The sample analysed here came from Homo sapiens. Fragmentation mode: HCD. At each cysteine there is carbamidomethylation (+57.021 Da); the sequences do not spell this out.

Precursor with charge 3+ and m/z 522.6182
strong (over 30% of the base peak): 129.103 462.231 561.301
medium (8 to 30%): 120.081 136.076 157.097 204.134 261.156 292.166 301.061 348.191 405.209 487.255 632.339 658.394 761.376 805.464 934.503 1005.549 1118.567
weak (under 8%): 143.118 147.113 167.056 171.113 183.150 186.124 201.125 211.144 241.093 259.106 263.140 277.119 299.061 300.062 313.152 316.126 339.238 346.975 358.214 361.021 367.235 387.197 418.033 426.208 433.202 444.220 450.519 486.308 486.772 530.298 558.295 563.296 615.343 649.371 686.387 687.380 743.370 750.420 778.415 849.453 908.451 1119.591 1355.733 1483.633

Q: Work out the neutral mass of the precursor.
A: Applying (m/z − 1.00728) × 3 yields 1564.833 Da.

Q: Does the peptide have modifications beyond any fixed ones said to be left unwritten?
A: No, nothing to report.

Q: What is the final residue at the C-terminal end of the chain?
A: K, lysine.

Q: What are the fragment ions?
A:
ion	m/z
y1 +K	147.113
y2 +G	204.134
y3 +G	261.156
y4 +S	348.191
y5 +G	405.209
y6 +G	462.231
y7 +V	561.301
y8 +A	632.339
y9 +E	761.376
y10 +F	908.451
b2 +GV	157.097
b6	658.394
b7 +F	805.464
b8 +E	934.503
b9 +A	1005.549
y2-H2O	186.124
y5-H2O	387.197
y6-H2O	444.220
y9-H2O	743.370
a2	129.103
a3	292.166
internal AV-CO	143.118
internal AV	171.113
internal PL-CO	183.150
internal PL	211.144
internal GGSG	259.106
internal VY	263.140
internal FE	277.119
internal KPL	339.238
internal PLF	358.214
internal KPLF	486.308
internal PLFE	487.255
internal PLFEA	558.295
immonium F	120.081
immonium Y	136.076

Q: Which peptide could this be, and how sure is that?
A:
1. GVYKPLFEAVGGSGGK (prob. 99%)